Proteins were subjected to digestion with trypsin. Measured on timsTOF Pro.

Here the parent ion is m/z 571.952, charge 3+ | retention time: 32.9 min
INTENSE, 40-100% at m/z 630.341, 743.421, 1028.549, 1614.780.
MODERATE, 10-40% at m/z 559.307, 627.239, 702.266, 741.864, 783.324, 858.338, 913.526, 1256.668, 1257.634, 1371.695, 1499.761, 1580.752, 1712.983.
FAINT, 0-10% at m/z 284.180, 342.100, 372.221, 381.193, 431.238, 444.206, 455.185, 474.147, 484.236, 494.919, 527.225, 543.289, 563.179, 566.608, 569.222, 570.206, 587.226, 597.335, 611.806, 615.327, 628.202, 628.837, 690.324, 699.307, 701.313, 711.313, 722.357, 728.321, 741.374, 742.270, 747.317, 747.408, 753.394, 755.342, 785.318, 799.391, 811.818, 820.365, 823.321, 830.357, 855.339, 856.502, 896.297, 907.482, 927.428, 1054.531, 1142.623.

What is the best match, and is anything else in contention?
VDQDDLDGIIAQFHK (0.99)

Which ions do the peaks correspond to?
y3+ at 431.238, y4+ at 559.307, y5+ at 630.341, y6+ at 743.421, y6++ at 372.221, y7+ at 856.502, y8+ at 913.526, y9+ at 1028.549, y11+ at 1256.668, y11++ at 628.837, y12+ at 1371.695, y13+ at 1499.761, y14+ at 1614.780, b8+ at 858.338, y13-H2O++ at 741.374, y13-NH3++ at 741.864, y14-NH3++ at 799.391, b7-H2O+ at 783.324, a8+ at 830.357, internal DQDD at 474.147

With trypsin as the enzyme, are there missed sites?
No site was missed.

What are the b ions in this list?
b8.

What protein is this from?
Copine-4 (AM587_10010937, A0A0W8CIM0), residues 1103 to 1117; it is shared, with other genes numbering 3.

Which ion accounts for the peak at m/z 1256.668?
mz=1256.668; ion=y11+; description=the last 11 residues (DLDGIIAQFHK), charge 1+